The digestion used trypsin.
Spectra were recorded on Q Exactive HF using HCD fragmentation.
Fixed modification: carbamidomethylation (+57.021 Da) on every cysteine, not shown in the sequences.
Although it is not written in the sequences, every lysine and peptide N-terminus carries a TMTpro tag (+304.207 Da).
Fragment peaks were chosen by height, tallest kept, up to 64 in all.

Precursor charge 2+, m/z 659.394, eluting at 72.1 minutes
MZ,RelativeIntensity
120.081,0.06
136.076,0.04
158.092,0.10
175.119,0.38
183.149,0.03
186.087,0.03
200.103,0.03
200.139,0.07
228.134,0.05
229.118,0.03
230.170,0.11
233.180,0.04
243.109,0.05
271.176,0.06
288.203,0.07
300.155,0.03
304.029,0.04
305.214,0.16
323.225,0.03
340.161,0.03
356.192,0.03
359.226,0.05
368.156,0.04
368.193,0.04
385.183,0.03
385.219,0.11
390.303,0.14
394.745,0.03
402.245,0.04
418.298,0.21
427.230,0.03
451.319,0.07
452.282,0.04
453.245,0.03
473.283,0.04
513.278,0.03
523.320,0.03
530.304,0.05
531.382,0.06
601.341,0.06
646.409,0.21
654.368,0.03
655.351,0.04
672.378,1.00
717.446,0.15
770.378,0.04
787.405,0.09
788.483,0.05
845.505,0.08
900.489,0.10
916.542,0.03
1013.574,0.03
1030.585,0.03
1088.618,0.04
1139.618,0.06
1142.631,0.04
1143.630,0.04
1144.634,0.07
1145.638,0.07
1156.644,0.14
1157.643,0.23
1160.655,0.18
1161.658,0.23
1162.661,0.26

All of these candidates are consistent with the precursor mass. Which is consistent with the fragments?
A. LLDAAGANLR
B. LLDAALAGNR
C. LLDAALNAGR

Answer A: LLDAAGANLR. The matched b and y ions number 17 for A, 11 for B and 11 for C.

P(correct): 99%
Interpreted peaks: 158.092 (y1-17), 175.119 (y1), 186.087 (internal AN), 200.103 (internal AAG), 200.139 (internal NL-28), 228.134 (internal NL), 229.118 (internal LD), 243.109 (internal GAN), 271.176 (y2-17), 288.203 (y2), 300.155 (internal LDA), 305.214 (tag ion), 356.192 (internal GANL), 385.219 (y3-17), 390.303 (a1), 402.245 (y3), 418.298 (b1), 473.283 (y4), 513.278 (y5-17), 530.304 (y5), 531.382 (b2), 601.341 (y6), 646.409 (b3), 655.351 (y7-17), 672.378 (y7), 717.446 (b4), 770.378 (y8-17), 787.405 (y8), 788.483 (b5), 845.505 (b6), 900.489 (y9), 916.542 (b7), 1030.585 (b8)